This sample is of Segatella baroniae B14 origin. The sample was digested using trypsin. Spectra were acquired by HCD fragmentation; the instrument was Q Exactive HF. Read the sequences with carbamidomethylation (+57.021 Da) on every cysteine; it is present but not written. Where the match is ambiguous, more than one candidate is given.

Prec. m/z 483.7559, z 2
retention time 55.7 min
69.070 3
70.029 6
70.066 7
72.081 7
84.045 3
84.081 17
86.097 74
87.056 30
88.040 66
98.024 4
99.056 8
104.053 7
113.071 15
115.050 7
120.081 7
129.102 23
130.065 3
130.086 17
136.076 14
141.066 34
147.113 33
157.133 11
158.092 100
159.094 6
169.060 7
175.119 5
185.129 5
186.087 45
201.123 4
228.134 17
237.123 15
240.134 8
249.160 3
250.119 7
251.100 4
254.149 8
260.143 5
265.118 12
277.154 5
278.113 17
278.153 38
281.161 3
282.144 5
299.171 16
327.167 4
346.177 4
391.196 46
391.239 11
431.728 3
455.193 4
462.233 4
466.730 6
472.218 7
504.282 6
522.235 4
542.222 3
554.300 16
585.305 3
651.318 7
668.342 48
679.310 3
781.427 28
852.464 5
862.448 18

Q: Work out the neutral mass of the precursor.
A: 965.497 Da, found by subtracting 1.00728 from the m/z and multiplying the difference by 2.

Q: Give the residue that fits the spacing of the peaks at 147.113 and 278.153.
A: Gap: 131.040 | Match: methionine (M) | Residue mass: 131.040

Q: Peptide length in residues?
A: 8 residues in total.

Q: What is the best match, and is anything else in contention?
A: {"NAINYLMK": "confident"}

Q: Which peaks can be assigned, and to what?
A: imm K-NH3 = 84.08; imm L/I = 86.10; a(1)+ = 87.06; imm M = 104.05; y(1)-H2O+ = 129.10; y(1)-NH3+ = 130.09; imm Y = 136.08; y(1)+ = 147.11; AI-CO internal = 157.13; a(2)+ = 158.09; a(2)+ iso1 = 159.09; b(2)-NH3+ = 169.06; AI internal = 185.13; b(2)+ = 186.09; IN internal = 228.13; YL-CO internal = 249.16; NY-CO internal = 250.12; y(2)-H2O+ = 260.14; YL internal = 277.15; NY internal = 278.11; y(2)+ = 278.15; b(3)-H2O+ = 281.16; b(3)-NH3+ = 282.14; b(3)+ = 299.17; INY internal = 391.20; y(3)+ = 391.24; AINY internal = 462.23; INYL internal = 504.28; NYLM internal = 522.24; y(4)+ = 554.30; y(5)-NH3+ = 651.32; y(5)+ = 668.34; y(6)+ = 781.43; y(7)+ = 852.46

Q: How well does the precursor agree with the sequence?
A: Error -3.3 ppm vs. calculated m/z 483.7575.